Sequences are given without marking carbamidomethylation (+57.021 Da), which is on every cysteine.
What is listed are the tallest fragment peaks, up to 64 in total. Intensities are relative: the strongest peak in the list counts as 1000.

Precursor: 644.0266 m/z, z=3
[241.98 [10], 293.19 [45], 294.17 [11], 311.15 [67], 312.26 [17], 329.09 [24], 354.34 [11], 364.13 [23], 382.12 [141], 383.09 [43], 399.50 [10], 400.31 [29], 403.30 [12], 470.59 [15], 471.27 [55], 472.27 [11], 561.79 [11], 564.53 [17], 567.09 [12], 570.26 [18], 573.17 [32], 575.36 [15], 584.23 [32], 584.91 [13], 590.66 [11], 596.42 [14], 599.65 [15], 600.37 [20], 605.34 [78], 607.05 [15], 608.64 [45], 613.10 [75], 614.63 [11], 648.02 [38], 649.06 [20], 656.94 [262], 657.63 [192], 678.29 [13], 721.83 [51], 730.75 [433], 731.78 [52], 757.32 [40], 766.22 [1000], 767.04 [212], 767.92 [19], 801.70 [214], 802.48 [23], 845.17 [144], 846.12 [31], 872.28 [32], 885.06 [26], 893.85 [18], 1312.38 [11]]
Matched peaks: 573.17 y10++ | 608.64 y11++ +A | 656.94 y12++ +P | 730.75 y13++ +F | 766.22 y14++ +A | 801.70 y15++ +A | 845.17 y16++ +S | 329.09 b3+ +(fo)-VNS | 400.31 b4+ +A | 471.27 b5+ +A | 648.02 y12-H2O++ | 311.15 b3-H2O+ | 382.12 b4-H2O+ | 472.27 b5+ 13C
Peptide call: (fo)-VNSAAFPAPIEKTISKTK, probability 85%
PTMs: formylation on the N-terminus
Formula: C87H144N22O27
Calculated monoisotopic mass: 1929.0571 Da
Intensity explained: 66%
Bonds covered: 7 of 17
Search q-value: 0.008
Residues whose order the peaks leave open: V1-N2, P9-K18

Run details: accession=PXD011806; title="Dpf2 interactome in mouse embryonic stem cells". Origin (species): Mus musculus. Sample conditions: strain: E14; material: embryonic stem cells; extract: formaldehyde cross-linked FLAG affinity purification eluate, all gel bands. The sample was digested using trypsin. Fragmentation: CID; instrument: LTQ Orbitrap Velos. Low-resolution MS/MS; allow 0.5 m/z on fragment masses.